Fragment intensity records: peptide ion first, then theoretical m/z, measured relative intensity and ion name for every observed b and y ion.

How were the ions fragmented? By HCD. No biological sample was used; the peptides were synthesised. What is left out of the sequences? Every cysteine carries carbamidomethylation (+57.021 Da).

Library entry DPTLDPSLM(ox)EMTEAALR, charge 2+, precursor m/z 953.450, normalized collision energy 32
> 175.119 <0.48> "y1"
> 213.087 <0.36> "b2"
> 288.203 <0.14> "y2"
> 314.135 <0.89> "b3"
> 359.240 <0.09> "y3"
> 427.219 <0.41> "b4"
> 430.277 <0.11> "y4"
> 542.246 <0.64> "b5"
> 559.320 <0.16> "y5"
> 660.367 <0.27> "y6"
> 682.831 <0.52> "y12 2+"
> 791.408 <0.20> "y7"
> 920.451 <0.34> "y8"
> 1067.486 <0.18> "y9"
> 1267.602 <0.16> "y11"
> 1364.655 <1.00> "y12"
> 1479.682 <0.41> "y13"

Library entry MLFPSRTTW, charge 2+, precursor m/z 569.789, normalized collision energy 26
> 205.097 <0.06> "y1"
> 245.132 <0.54> "b2"
> 306.145 <0.01> "y2"
> 374.193 <0.17> "y6 2+"
> 392.200 <0.15> "b3"
> 447.727 <0.47> "y7 2+"
> 650.326 <0.05> "y5"
> 747.378 <1.00> "y6"
> 894.447 <0.51> "y7"
> 934.482 <0.05> "b8"
> 1007.531 <0.06> "y8"

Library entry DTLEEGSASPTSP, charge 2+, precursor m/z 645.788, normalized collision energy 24
> 116.071 <1.00> "y1"
> 203.103 <0.53> "y2"
> 217.082 <0.10> "b2"
> 330.166 <0.06> "b3"
> 401.203 <0.42> "y4"
> 459.209 <0.24> "b4"
> 488.235 <0.23> "y5"
> 588.251 <0.21> "b5"
> 703.326 <0.12> "y8"
> 732.305 <0.07> "b7"
> 803.342 <0.16> "b8"
> 832.368 <0.16> "y9"
> 890.374 <0.31> "b9"
> 961.411 <0.09> "y10"
> 1088.474 <0.07> "b11"
> 1175.506 <0.12> "b12"